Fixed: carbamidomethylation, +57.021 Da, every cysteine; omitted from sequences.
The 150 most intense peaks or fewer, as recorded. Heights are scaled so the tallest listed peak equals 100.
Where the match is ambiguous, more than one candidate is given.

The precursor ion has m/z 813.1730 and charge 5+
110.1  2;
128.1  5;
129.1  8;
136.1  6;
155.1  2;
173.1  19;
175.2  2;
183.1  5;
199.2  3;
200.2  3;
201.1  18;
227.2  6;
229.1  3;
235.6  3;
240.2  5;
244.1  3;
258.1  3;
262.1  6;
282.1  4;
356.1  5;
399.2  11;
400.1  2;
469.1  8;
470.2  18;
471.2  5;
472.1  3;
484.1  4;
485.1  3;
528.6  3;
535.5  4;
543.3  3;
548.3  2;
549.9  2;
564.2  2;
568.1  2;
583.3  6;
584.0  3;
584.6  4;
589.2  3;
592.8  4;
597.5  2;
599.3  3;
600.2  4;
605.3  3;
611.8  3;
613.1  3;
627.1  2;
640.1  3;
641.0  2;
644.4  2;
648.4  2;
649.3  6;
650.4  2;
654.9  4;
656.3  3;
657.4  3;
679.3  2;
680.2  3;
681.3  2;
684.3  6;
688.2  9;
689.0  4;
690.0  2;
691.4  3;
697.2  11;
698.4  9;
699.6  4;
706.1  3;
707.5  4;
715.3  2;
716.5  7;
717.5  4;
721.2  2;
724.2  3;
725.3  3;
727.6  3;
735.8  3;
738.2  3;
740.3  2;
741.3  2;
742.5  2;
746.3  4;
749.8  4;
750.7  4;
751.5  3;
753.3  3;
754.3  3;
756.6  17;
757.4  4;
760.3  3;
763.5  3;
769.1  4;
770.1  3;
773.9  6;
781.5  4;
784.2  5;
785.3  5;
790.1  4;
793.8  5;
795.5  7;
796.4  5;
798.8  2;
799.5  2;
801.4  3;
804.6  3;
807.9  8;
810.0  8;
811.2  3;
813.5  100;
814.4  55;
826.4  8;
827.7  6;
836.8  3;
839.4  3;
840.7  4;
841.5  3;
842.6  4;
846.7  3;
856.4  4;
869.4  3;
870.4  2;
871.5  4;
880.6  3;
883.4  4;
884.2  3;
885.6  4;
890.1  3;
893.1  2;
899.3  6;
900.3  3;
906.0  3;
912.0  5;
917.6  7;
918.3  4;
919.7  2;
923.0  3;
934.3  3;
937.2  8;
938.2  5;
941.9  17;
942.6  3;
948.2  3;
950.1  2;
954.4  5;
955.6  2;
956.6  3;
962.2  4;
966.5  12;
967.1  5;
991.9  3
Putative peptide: VTVSSDHEEVDNPEEKPEEEKEEVIDDQENLAHSR 99%
Mods: none
Elemental formula: C167H261N47O71
Calculated mass: 4060.8257 Da
Backbone bonds with an ion: 10 of 34
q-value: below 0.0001
Observed mass: 4060.829 Da
Labelled peaks: y2 +SR (262.1), y3 +H (399.2), y4 +A (470.2), y5 +L (583.3), y7 +EN (826.4), y8 +Q (954.4), y19^3+ (756.6), y23^3+ (917.6), b2 +VT (201.1), b6 (589.2), y2-H2O (244.1), b2-H2O (183.1), b3-H2O (282.1), a2 (173.1), immonium H (110.1), y3 isotope (400.1), y4 isotope (471.2)

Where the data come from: Digestion protease: trypsin. Which fragmentation method? HCD. MS2 resolution: low (0.5 m/z tolerance).